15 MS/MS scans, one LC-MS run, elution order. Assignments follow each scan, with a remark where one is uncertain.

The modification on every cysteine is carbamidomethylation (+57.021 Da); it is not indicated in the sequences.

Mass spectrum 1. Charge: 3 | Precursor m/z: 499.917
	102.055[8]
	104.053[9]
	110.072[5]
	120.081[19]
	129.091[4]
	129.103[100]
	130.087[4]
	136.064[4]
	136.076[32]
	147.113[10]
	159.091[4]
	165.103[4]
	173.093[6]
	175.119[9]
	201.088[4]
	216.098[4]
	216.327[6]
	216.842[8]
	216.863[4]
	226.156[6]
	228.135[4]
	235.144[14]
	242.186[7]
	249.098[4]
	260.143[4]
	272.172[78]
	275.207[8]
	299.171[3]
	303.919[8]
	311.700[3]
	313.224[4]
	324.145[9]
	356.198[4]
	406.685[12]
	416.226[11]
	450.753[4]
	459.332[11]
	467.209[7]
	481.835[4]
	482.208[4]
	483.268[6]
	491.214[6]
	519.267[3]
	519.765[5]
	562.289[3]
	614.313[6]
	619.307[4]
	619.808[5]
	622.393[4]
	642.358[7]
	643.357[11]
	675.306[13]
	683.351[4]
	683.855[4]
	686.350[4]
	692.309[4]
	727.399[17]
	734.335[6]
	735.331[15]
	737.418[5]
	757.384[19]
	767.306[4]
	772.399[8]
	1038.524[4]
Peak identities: 147.113 (y1+), 275.207 (y2+), 459.332 (y4+), 622.393 (y5+), 311.700 (y5++), 737.418 (y6+), 1038.524 (y9+), 519.765 (y9++), 619.808 (y11++), 683.855 (y12++), 260.143 (b2+), 129.103 (y1-H2O+), 130.087 (y1-NH3+), 102.055 (immonium E), 104.053 (immonium M), 136.076 (immonium Y)
Sequence: MKAEDGEN[+0.9840]YAIKK, highly likely, 85%; MKAEDGENYAIKK as its M+1 isotope, less likely, 5%
A deamidated peptide is hard to tell from a heavier isotope of the unmodified one.
PTMs: deamidation on N8; Cleavages seen: 8 of 12; Source protein: Tubulin-specific chaperone A (Tbca, P48428); Residues the ladder does not order: A3-E4, D5-E7, A10-I11

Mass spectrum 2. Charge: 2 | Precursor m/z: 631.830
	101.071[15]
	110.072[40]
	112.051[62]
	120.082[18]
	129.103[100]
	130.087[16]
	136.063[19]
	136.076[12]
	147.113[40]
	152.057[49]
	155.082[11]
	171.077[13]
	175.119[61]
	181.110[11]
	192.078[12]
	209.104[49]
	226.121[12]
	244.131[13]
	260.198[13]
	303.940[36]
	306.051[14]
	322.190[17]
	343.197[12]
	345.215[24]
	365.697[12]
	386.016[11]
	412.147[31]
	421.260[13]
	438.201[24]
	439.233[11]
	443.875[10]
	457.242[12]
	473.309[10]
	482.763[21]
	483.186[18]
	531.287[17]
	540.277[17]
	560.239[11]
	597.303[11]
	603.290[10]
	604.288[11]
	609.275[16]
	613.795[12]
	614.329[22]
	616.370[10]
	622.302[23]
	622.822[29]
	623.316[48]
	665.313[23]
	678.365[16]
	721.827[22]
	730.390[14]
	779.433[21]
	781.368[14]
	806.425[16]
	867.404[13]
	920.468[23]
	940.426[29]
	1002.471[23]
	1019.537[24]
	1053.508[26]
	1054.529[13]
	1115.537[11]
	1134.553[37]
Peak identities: 175.119 (y1+), 421.260 (y3+), 678.365 (y5+), 806.425 (y6+), 920.468 (y7+), 1019.537 (y8+), 1134.553 (y9+), 244.131 (b2+), 343.197 (b3+), 457.242 (b4+), 226.121 (b2-H2O+), 439.233 (b4-H2O+), 622.822 (p-H2O++), 623.316 (p-NH3++), 101.071 (immonium Q), 120.082 (immonium F)
Sequence: KDVNQQEFVR, almost certain, 99%
PTMs: none; Cleavages seen: 7 of 9; Source protein: Small ribosomal subunit protein eS19 (Rps19, Q9CZX8); Residues the ladder does not order: Q6-E7, F8-V9

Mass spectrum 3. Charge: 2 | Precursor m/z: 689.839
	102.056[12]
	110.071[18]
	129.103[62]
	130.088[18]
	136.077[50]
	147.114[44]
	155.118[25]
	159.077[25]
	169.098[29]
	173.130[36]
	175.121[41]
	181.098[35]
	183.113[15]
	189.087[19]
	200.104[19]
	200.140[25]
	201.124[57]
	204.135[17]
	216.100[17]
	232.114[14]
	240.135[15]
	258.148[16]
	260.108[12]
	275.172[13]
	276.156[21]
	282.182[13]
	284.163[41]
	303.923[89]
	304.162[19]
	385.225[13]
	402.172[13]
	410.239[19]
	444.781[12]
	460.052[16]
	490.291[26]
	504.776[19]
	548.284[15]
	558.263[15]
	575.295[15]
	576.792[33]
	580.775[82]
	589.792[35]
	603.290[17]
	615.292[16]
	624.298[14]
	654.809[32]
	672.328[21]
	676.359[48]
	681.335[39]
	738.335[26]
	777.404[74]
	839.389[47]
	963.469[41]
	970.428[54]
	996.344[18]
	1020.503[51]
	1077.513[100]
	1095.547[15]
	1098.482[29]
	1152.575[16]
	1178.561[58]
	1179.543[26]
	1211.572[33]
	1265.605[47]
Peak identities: 147.114 (y1+), 276.156 (y2+), 490.291 (y4+), 676.359 (y6+), 777.404 (y7+), 963.469 (y9+), 1077.513 (y11+), 1178.561 (y12+), 1265.605 (y13+), 201.124 (b2+), 129.103 (y1-H2O+), 130.088 (y1-NH3+), 258.148 (y2-H2O+), 580.775 (y12-H2O++), 624.298 (y13-H2O++), 183.113 (b2-H2O+), 284.163 (b3-H2O+), 173.130 (a2+), 681.335 (p-NH3++), 159.077 (internal TG), 189.087 (internal ST), 216.100 (internal TGG), 102.056 (immonium E)
Sequence: ISTGGGETGETLQ[+0.9840]K, highly likely, 95%
PTMs: deamidation on Q13; Cleavages seen: 9 of 13; Source protein: Periostin (Postn, Q62009); Residues the ladder does not order: G6-E7, G9-E10, T11-L12

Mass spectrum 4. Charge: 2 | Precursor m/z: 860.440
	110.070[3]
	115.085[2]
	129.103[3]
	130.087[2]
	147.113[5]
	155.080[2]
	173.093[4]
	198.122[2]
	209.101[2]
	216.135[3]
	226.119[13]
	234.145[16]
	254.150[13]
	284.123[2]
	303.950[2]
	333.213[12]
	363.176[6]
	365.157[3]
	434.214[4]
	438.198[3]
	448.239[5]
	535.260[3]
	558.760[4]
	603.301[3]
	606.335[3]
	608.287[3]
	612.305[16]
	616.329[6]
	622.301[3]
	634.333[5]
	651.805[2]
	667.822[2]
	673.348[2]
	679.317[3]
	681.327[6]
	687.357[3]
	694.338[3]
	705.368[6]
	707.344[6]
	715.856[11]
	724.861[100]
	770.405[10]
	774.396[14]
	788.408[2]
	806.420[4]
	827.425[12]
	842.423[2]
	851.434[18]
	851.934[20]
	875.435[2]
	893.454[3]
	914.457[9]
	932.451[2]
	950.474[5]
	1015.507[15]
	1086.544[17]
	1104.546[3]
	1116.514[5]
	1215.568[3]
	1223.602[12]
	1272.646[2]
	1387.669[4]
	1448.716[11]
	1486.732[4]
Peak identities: 147.113 (y1+), 234.145 (y2+), 333.213 (y3+), 448.239 (y4+), 616.329 (y6+), 673.348 (y7+), 770.405 (y8+), 827.425 (y9+), 914.457 (y10+), 1015.507 (y11+), 1086.544 (y12+), 1223.602 (y13+), 612.305 (y13++), 1448.716 (y15+), 724.861 (y15++), 774.396 (y16++), 173.093 (b2+), 634.333 (b6+), 705.368 (b7+), 806.420 (b8+), 893.454 (b9+), 950.474 (b10+), 1104.546 (b12+), 1272.646 (b14+), 1387.669 (b15+), 694.338 (b15++), 1486.732 (b16+), 129.103 (y1-H2O+), 130.087 (y1-NH3+), 216.135 (y2-H2O+), 535.260 (y12-NH3++), 603.301 (y13-H2O++), 667.822 (y14-NH3++), 715.856 (y15-H2O++), 155.080 (b2-H2O+), 254.150 (b3-H2O+), 687.357 (b7-H2O+), 788.408 (b8-H2O+), 875.435 (b9-H2O+), 932.451 (b10-H2O+), 606.335 (a6+), 851.434 (p-H2O++), 198.122 (internal PQ-CO), 226.119 (internal PQ), 284.123 (internal PAD), 363.176 (internal PQH), 434.214 (internal PQHA), 438.198 (internal PGPAD), 110.070 (immonium H), 851.934 (p-H2O++ iso1)
Sequence: ATVPQHATSGPGPADVSK, almost certain, 99%
PTMs: none; Cleavages seen: 14 of 17; Source protein: Filamin-A (Flna, Q8BTM8); Residues the ladder does not order: A1-T2, P4-Q5, P13-A14

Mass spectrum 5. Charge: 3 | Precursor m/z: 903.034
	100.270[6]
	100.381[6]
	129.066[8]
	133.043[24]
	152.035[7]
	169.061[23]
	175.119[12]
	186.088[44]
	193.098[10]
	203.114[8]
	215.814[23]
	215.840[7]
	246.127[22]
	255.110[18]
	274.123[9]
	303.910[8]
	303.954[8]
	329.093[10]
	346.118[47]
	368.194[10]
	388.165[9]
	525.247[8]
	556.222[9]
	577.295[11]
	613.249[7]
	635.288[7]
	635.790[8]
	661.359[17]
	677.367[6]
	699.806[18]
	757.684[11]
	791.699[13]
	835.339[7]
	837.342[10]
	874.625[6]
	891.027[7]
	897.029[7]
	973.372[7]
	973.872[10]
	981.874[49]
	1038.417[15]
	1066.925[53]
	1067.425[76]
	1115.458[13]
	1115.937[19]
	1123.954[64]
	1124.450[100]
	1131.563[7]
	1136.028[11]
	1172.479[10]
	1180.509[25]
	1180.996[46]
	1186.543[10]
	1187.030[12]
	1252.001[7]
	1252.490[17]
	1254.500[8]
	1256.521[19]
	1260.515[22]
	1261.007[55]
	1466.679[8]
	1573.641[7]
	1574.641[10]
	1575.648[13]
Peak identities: 175.119 (y1+), 661.359 (y5+), 525.247 (y9++), 635.288 (y11++), 699.806 (y12++), 837.342 (y14++), 981.874 (y16++), 1038.417 (y17++), 1066.925 (y18++), 1123.954 (y19++), 1180.509 (y20++), 1260.515 (y21++), 186.088 (b2+), 346.118 (b3+), 973.372 (y16-NH3++), 1252.001 (y21-NH3++), 169.061 (b2-NH3+), 329.093 (b3-NH3+), 556.222 (b5-NH3+), 613.249 (b6-NH3+), 388.165 (internal CLN), 133.043 (immonium C(cam)), 635.790 (y11++ iso1), 973.872 (y16-NH3++ iso1), 1067.425 (y18++ iso1), 1124.450 (y19++ iso1), 1261.007 (y21++ iso1)
Sequence: GQCLNGLCECDEGYSGEDCGIRR as its M+2 isotope, more likely than not, 80%; GQCLN[+0.9840]GLCECDEGYSGEDCGIRR as its M+1 isotope, less likely, 20%
A deamidated peptide is hard to tell from a heavier isotope of the unmodified one.
Source protein: Tenascin XB (Tnxb, A0A5F8MPH8)

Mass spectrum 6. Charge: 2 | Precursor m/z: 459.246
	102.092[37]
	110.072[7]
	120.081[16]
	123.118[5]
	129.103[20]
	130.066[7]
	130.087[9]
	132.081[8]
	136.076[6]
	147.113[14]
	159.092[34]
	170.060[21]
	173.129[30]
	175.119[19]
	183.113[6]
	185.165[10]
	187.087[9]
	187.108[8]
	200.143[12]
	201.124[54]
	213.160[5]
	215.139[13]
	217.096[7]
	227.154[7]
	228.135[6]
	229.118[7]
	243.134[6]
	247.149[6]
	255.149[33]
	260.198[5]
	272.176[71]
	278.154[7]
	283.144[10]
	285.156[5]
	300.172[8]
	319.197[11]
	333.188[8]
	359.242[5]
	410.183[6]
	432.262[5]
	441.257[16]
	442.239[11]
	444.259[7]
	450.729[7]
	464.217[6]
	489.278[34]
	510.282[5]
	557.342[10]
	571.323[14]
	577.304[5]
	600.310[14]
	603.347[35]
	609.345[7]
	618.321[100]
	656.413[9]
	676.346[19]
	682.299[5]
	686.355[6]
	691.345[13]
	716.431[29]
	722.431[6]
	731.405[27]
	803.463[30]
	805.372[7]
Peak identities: 175.119 (y1+), 333.188 (y3+), 432.262 (y4+), 489.278 (y5+), 618.321 (y6+), 731.405 (y7+), 300.172 (b2+), 686.355 (b6+), 600.310 (y6-H2O+), 272.176 (a2+), 450.729 (p-NH3++), 159.092 (immonium W)
Sequence: WIEGVTGR, almost certain, 99%
PTMs: none; Cleavages seen: 7 of 7; Source protein: Calponin-1 (Cnn1, Q08091); Residues the ladder does not order: none

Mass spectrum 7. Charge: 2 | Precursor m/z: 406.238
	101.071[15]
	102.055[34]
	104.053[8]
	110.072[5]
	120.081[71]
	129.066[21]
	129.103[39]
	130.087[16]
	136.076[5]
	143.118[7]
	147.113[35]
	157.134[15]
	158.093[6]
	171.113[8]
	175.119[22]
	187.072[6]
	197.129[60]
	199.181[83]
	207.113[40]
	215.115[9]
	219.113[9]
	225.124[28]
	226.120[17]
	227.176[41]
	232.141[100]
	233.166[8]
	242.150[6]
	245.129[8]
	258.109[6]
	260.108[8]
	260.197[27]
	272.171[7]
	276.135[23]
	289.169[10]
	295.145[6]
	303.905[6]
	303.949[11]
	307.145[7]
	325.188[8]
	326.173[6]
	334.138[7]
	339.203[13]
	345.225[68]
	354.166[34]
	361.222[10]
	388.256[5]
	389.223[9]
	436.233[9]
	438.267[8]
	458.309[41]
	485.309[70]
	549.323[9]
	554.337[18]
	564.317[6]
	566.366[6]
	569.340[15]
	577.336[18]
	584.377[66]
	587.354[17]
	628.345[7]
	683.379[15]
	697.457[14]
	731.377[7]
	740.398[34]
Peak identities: 175.119 (y1+), 232.141 (y2+), 345.225 (y3+), 458.309 (y4+), 587.354 (y5+), 225.124 (b2+), 354.166 (b3+), 158.093 (y1-NH3+), 215.115 (y2-NH3+), 569.340 (y5-H2O+), 207.113 (b2-H2O+), 197.129 (a2+), 326.173 (a3+), 102.055 (immonium E)
Sequence: E[-18.0106]LELLGR, highly likely, 85%
PTMs: dehydration on E1; Cleavages seen: 5 of 6; Source protein: Peripherin (Prph, P15331); Residues the ladder does not order: E1-L2

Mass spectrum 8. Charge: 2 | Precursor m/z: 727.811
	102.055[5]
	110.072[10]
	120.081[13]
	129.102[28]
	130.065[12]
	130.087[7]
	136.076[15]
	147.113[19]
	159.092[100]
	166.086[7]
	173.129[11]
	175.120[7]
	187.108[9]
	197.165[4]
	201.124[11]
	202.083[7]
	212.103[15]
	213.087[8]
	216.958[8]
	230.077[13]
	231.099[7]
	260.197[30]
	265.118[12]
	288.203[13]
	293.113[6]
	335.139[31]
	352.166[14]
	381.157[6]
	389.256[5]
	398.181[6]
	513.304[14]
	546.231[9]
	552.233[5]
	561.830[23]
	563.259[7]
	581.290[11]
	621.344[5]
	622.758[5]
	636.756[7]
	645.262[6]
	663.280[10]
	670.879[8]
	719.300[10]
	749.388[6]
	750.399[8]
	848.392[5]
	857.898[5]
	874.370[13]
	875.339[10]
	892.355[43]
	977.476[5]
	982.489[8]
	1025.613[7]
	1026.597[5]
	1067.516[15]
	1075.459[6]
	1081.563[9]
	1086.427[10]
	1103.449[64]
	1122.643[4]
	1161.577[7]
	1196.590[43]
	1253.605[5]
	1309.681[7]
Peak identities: 166.086 (y1+), 352.166 (y2+), 563.259 (y4+), 230.077 (b2+), 892.355 (b8+), 1103.449 (b10+), 552.233 (b10++), 645.262 (b11++), 546.231 (y4-NH3+), 1086.427 (b10-NH3+), 636.756 (b11-NH3++), 202.083 (a2+), 1075.459 (a10+), 719.300 (p-NH3++), 212.103 (internal PN), 213.087 (internal DP), 398.181 (internal PNW), 120.081 (immonium F), 136.076 (immonium Y), 159.092 (immonium W)
Sequence: NDGNYRGDPNWF, about even, 55%

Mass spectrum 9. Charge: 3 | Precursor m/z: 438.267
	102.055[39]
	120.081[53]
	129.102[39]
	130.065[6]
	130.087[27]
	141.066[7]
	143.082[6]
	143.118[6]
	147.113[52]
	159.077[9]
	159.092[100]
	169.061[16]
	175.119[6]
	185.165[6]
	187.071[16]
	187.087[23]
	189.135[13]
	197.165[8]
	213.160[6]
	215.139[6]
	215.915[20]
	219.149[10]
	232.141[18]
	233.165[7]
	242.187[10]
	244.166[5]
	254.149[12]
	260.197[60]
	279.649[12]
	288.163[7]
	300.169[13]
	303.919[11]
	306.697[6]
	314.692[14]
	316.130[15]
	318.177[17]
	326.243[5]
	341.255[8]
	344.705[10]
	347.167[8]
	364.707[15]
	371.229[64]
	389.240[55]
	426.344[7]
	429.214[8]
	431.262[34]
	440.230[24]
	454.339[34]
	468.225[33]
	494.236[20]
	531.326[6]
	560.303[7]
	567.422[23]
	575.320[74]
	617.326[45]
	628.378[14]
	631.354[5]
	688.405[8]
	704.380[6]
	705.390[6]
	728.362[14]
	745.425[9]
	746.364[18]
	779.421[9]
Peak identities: 189.135 (y1+), 318.177 (y2+), 431.262 (y3+), 560.303 (y4+), 617.326 (y5+), 746.364 (y6+), 242.187 (b2+), 341.255 (b3+), 454.339 (b4+), 567.422 (b5+), 300.169 (y2-H2O+), 728.362 (y6-H2O+), 426.344 (a4+), 102.055 (immonium E)
Sequence: KLVILEGELER[+14.0157], about even, 45%; KLVILEGELE[+14.0157]R, about even, 40%
The doubt is over which residue is modified.
Source protein: Tropomyosin beta chain (Tpm2, P58774)

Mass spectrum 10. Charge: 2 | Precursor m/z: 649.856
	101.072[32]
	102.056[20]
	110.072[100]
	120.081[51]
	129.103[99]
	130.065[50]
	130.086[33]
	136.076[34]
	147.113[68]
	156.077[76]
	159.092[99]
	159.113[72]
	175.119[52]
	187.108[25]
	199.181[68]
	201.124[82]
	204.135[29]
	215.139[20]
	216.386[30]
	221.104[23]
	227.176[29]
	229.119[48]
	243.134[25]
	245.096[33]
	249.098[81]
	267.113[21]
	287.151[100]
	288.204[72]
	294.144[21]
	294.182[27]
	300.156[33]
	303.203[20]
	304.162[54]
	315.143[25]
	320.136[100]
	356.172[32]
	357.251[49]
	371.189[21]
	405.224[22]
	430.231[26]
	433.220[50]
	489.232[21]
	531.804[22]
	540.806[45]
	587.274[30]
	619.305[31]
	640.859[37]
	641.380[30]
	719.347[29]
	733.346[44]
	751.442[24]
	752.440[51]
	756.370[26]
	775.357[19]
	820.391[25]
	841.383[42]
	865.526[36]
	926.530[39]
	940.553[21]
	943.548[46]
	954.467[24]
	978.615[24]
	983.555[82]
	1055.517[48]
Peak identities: 147.113 (y1+), 357.251 (y3+), 943.548 (y9+), 540.806 (y10++), 356.172 (b3+), 129.103 (y1-H2O+), 130.086 (y1-NH3+), 531.804 (y10-H2O++), 640.859 (p-H2O++), 102.056 (immonium E), 110.072 (immonium H), 120.081 (immonium F)
Sequence: AFHSAVSLEPIK, about even, 60%

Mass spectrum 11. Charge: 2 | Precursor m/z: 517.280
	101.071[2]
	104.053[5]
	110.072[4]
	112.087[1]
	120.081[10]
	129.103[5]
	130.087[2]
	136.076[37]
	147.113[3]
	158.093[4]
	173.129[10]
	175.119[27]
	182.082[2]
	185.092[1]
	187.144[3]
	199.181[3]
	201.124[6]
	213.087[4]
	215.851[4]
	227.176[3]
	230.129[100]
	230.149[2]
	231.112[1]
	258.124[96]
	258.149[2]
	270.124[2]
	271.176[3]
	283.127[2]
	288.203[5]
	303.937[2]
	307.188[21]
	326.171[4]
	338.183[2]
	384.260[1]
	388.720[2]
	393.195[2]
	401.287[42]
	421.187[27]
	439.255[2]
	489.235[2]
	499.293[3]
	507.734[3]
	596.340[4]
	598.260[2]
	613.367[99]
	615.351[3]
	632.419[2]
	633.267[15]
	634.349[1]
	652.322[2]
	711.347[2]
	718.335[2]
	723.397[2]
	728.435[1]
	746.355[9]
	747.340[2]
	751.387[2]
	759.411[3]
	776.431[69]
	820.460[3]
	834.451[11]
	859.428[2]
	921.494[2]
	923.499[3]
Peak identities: no ion series assigned
Sequence: no reliable match

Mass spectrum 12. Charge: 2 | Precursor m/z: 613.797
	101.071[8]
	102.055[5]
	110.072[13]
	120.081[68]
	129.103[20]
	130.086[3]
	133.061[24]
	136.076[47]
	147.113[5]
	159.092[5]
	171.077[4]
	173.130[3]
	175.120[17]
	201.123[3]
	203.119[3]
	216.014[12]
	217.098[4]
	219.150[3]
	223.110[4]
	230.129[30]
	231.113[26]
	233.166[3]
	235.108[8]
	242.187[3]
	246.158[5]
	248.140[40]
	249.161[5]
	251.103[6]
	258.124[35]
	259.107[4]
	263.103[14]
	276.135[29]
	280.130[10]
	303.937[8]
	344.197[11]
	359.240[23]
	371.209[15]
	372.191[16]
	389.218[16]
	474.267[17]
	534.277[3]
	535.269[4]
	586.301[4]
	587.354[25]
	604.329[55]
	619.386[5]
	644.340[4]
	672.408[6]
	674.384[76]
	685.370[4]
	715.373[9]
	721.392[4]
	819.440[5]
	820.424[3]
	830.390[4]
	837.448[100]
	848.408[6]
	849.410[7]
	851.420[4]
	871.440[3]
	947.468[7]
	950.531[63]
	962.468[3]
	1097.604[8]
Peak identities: 133.061 (y1+), 280.130 (y2+), 721.392 (y6+), 263.103 (b2+), 947.468 (b8+), 830.390 (b7-H2O+), 235.108 (a2+), 120.081 (immonium F), 159.092 (immonium W)
Sequence: FDGWDKVVFN, more likely than not, 75%

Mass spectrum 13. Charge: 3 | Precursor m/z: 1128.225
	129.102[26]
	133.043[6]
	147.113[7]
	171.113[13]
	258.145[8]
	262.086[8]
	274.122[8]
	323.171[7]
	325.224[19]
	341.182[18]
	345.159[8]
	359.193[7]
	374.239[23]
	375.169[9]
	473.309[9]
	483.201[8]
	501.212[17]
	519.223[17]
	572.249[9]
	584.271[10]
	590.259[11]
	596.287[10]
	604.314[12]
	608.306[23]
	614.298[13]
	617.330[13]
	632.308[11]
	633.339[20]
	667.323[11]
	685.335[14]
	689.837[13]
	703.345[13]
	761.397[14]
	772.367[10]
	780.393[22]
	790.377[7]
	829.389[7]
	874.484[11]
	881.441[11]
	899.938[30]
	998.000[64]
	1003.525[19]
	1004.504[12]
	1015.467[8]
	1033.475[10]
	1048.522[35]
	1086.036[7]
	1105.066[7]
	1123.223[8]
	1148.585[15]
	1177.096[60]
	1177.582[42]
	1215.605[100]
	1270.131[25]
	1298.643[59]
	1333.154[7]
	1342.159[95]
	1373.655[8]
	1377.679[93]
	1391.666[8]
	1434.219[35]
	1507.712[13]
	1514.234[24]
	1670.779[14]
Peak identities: 147.113 (y1+), 374.239 (y3+), 473.309 (y4+), 633.339 (y5+), 171.113 (b2+), 258.145 (b3+), 359.193 (b4+), 519.223 (b5+), 632.308 (b6+), 703.345 (b7+), 790.377 (b8+), 1033.475 (b10+), 1391.666 (b14+), 129.102 (y1-H2O+), 341.182 (b4-H2O+), 501.212 (b5-H2O+), 614.298 (b6-H2O+), 685.335 (b7-H2O+), 772.367 (b8-H2O+), 829.389 (b9-H2O+), 1015.467 (b10-H2O+), 1373.655 (b14-H2O+), 604.314 (a6+), 133.043 (immonium C(cam))
Sequence: LGSTCLASGWGSITPTKFQFTDDLYCVNLK as its M+3 isotope, highly likely, 90%
PTMs: only the fixed ones; Cleavages seen: 13 of 29; Source protein: Kallikrein 1-related peptidase b3 (Klk1b3, P00756); Residues the ladder does not order: L1-G2, G9-W10, G11-T14, P15-Y25, N28-L29

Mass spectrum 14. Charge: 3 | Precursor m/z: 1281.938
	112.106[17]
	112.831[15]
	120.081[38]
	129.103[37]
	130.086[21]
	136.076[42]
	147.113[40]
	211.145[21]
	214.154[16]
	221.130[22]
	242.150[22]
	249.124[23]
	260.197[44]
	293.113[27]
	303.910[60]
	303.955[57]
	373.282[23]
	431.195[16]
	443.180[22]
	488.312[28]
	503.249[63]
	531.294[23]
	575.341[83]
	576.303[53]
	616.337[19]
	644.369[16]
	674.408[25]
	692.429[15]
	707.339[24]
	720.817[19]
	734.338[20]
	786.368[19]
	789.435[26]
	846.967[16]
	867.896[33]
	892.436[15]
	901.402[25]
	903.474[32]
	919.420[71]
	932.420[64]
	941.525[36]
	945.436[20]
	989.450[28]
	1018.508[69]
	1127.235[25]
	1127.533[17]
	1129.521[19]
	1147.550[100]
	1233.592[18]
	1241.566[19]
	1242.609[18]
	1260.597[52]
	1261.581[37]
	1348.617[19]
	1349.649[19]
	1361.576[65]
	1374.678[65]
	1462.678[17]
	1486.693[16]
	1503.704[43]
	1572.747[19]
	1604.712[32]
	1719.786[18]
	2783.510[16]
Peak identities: 147.113 (y1+), 260.197 (y2+), 373.282 (y3+), 488.312 (y4+), 575.341 (y5+), 674.408 (y6+), 789.435 (y7+), 903.474 (y8+), 1018.508 (y9+), 1147.550 (y10+), 1374.678 (y12+), 1503.704 (y13+), 1719.786 (y15+), 1462.678 (y25++), 249.124 (b2+), 919.420 (b7+), 1361.576 (b11+), 786.368 (b13++), 867.896 (b14++), 932.420 (b15++), 1348.617 (b22++), 129.103 (y1-H2O+), 130.086 (y1-NH3+), 1242.609 (y11-H2O+), 1486.693 (y13-NH3+), 1127.533 (y19-H2O++), 901.402 (b7-H2O+), 720.817 (b12-H2O++), 221.130 (a2+), 211.145 (internal PL), 293.113 (internal YE), 443.180 (internal PDET), 503.249 (internal PLYE), 616.337 (internal PLYEI), 120.081 (immonium F), 136.076 (immonium Y)
Sequence: FTYSEKYPDETPLYEIFSQ[+0.9840]ENLEDNDVSDILK as its M+1 isotope, about even, 45%; FTYSEKYPDETPLYEIFSQENLEDNDVSDILK as its M+2 isotope, about even, 40%
A deamidated peptide is hard to tell from a heavier isotope of the unmodified one.
Source protein: RWD domain-containing protein 1 (Rwdd1, Q9CQK7)

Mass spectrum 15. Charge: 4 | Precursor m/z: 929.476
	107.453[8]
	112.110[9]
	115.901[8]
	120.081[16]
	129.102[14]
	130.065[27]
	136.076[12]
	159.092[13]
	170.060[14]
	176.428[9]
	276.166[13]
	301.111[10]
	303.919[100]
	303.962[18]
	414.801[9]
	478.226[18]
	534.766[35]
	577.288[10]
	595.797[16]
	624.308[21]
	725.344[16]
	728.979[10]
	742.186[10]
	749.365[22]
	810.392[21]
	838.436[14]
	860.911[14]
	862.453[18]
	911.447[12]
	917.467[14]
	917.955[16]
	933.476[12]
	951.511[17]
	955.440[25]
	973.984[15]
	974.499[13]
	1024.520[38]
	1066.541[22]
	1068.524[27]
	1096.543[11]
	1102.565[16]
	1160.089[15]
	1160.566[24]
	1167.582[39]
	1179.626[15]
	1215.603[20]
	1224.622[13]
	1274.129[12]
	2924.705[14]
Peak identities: 577.288 (y5+), 749.365 (y7+), 862.453 (y8+), 595.797 (y12++), 624.308 (y13++), 810.392 (y16++), 860.911 (y17++), 917.467 (y18++), 973.984 (y19++), 1024.520 (y20++), 1102.565 (y22++), 1160.089 (y23++), 955.440 (b7+), 478.226 (b7++), 1068.524 (b8+), 534.766 (b8++), 1167.582 (b9+), 129.102 (y1-H2O+), 1215.603 (y24-NH3++), 1224.622 (b21-H2O++), 301.111 (internal QDG), 120.081 (immonium F), 159.092 (immonium W)
Sequence: QLNHFWEIVVQDGVTLITKDEGPGSSITAEEATK as its M+2 isotope, highly likely, 85%
PTMs: none; Cleavages seen: 15 of 33; Source protein: X-ray repair cross-complementing protein 5 (Xrcc5, P27641); Residues the ladder does not order: Q1-E7, V10-Q11, G13-V14, K19-E21, P23-S26, T28-A29, E30-K34

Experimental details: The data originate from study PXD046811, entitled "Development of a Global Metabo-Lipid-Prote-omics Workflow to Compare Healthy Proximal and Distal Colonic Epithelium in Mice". organism=Mus musculus. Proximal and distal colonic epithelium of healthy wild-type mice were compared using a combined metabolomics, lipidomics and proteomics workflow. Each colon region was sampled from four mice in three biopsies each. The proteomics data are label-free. Conditions of this sample: genotype: wild type; health: healthy. Protease used: trypsin. Run on Q Exactive HF-X, fragmented with HCD.